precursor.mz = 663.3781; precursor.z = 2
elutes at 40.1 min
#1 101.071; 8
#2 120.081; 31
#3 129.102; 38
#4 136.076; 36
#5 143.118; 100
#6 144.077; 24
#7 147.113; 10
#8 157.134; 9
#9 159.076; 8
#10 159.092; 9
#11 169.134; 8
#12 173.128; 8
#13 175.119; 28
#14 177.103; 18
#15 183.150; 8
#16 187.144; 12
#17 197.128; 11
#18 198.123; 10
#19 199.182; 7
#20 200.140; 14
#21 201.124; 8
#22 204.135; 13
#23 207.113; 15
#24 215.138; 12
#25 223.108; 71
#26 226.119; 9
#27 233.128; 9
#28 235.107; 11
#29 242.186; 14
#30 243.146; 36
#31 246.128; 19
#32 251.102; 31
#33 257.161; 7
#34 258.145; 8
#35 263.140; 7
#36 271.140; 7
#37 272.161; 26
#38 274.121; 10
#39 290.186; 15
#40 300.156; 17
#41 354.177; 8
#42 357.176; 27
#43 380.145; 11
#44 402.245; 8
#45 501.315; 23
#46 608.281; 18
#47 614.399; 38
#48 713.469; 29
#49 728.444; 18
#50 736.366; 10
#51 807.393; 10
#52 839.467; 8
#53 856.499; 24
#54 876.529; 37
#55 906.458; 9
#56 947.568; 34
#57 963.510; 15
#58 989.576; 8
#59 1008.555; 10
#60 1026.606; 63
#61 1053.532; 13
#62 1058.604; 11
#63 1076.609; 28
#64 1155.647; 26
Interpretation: (cam)-IEGLQNLVNLR, 80% / IE(cam)GLQNLVNLR, 5%
The site of the modification is ambiguous.
Observed mass: 1324.742 Da
Assigned peaks for the leading candidate: 101.071 imm. Q | 143.118 a(1) | 175.119 y(1) | 272.161 a(2) | 300.156 b(2) | 357.176 b(3) | 402.245 y(3) | 501.315 y(4) | 614.399 y(5) | 728.444 y(6) | 839.467 y(7)-NH3 | 856.499 y(7) | 1026.606 y(9) | 1155.647 y(10)

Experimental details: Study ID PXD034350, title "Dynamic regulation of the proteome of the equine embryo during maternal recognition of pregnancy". The sample originates from Equus caballus. Recorded for this sample: material: embryo (conceptus). Digestion protease: trypsin. How were the spectra acquired? On Q Exactive HF, using HCD.